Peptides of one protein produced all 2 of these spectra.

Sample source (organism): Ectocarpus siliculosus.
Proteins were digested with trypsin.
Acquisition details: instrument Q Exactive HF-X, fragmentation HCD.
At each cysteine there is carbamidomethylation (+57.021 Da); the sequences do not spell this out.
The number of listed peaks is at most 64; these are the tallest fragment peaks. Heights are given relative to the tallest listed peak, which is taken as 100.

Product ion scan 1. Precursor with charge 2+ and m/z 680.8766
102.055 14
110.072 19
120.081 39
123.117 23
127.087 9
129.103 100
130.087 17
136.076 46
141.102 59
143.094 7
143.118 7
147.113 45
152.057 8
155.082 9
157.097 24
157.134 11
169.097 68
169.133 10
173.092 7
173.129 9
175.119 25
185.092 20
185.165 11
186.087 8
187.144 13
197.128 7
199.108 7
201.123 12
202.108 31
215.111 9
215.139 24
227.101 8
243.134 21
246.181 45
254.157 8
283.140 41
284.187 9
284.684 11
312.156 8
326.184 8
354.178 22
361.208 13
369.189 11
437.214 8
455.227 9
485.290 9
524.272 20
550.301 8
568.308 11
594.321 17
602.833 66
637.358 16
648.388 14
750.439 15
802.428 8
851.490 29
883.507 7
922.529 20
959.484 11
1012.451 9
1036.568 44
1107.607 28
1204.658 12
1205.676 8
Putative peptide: GVPANATLLYDVK (prob. 99%)
Assigned peaks: y1 at 147.113, y2 at 246.181, y3 at 361.208, y4 at 524.272, y5 at 637.358, y6 at 750.439, y7 at 851.490, y8 at 922.529, y9 at 1036.568, y10 at 1107.607, y11 at 1204.658, y11²⁺ at 602.833, b2 at 157.097, y1-NH3 at 130.087, y11-NH3²⁺ at 594.321, a2 at 129.103, int(PA-CO) at 141.102, int(AT-H2O) at 155.082, int(PA) at 169.097, int(VP-CO) at 169.133, int(AT) at 173.092, int(AN) at 186.087, int(TL-CO) at 187.144, int(VP) at 197.128, int(TL) at 215.139, int(PAN) at 283.140, int(PANA) at 354.178, int(PANAT) at 455.227, int(PANATL) at 568.308, Imm-Y at 136.076

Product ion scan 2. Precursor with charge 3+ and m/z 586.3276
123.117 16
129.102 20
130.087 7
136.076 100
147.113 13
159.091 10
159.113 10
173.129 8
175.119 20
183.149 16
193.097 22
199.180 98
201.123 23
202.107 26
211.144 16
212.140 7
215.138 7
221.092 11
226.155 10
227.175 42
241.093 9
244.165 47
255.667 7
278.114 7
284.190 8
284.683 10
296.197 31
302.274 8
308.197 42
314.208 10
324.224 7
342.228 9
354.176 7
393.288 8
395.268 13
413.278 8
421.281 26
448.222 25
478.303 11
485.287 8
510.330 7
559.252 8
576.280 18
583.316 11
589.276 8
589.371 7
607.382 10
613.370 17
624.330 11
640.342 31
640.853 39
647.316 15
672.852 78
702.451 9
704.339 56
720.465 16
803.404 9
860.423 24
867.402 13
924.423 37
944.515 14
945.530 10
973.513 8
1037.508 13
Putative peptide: LISVPPLLGYGAQGM[+15.9949]PK (prob. 99%)
Assigned peaks: y1 at 147.113, y2 at 244.165, y4 at 448.222, y5 at 576.280, y6 at 647.316, y7 at 704.339, y8 at 867.402, y9 at 924.423, y10 at 1037.508, y12²⁺ at 624.330, y13²⁺ at 672.852, b2 at 227.175, b3 at 314.208, b4 at 413.278, b5 at 510.330, b6 at 607.382, b7 at 720.465, y1-H2O at 129.102, y1-NH3 at 130.087, y2-H2O at 226.155, y5-NH3 at 559.252, y6-CH4SO at 583.316, y7-CH4SO at 640.342, y8-CH4SO at 803.404, y9-CH4SO at 860.423, y10-CH4SO at 973.513, y13-CH4SO²⁺ at 640.853, b3-H2O at 296.197, b4-H2O at 395.268, b6-H2O at 589.371, b7-H2O at 702.451, a2 at 199.180, int(IS-CO) at 173.129, int(PL-CO) at 183.149, int(GY-CO) at 193.097, int(IS) at 201.123, int(PL) at 211.144, int(GY) at 221.092, int(GYG) at 278.114, int(PPL) at 308.197, int(PPLL) at 421.281, int(PPLLG) at 478.303, Imm-Y at 136.076

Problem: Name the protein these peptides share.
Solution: peptidylprolyl isomerase (Esi_0059_0047, D8LQ53).

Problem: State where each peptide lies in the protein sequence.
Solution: LISVPPLLGYGAQGMPK (312-328), GVPANATLLYDVK (330-342).

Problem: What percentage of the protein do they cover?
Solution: Residue count: 30 covered of 354 total (8%).